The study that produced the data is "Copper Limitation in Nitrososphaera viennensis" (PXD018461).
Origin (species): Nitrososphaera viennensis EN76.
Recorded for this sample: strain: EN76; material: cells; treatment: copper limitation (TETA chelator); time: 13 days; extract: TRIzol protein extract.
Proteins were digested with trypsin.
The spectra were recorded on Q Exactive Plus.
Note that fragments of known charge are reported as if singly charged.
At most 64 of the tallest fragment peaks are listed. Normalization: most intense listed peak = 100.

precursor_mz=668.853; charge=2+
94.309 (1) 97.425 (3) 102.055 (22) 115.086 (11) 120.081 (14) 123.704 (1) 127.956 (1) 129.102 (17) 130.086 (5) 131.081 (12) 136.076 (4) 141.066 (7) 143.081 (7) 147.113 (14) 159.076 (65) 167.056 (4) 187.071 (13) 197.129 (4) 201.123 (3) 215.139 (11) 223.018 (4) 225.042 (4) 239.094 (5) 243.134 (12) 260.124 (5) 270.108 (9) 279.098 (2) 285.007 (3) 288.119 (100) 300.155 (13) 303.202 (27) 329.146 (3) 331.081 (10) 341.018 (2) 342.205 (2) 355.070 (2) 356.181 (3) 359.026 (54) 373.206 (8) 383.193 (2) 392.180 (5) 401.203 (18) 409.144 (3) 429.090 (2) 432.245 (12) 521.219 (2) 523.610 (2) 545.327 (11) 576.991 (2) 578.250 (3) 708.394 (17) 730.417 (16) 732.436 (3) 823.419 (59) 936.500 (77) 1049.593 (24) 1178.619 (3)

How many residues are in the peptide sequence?
12 residues in total.

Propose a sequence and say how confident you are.
#1 TGELLDYLEGVK, probability 99%

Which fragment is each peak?
y1 +K (147.11), y3 +GV (303.20), y4 +E (432.25), y5 +L (545.33), y6 +Y (708.39), y7 +D (823.42), y8 +L (936.50), y9 +L (1049.59), y10 +E (1178.62), b2 +TG (159.08), b3 +E (288.12), b4 +L (401.20), y1-18 (129.10), y1-17 (130.09), b2-18 (141.07), b3-18 (270.11), b4-18 (383.19), a2 (131.08), a3 (260.12), a4 (373.21), internal GE (187.07), internal EL-28 (215.14), internal EL (243.13), internal DY (279.10), internal GEL (300.16), internal LLD (342.21), internal LDY (392.18), Imm-E (102.06), Imm-Y (136.08)

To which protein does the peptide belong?
Rieske (2Fe-2S) domain-containing protein (NVIE_022410, A0A060HTT1), residues 73 to 84.

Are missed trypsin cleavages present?
Missed sites: 0.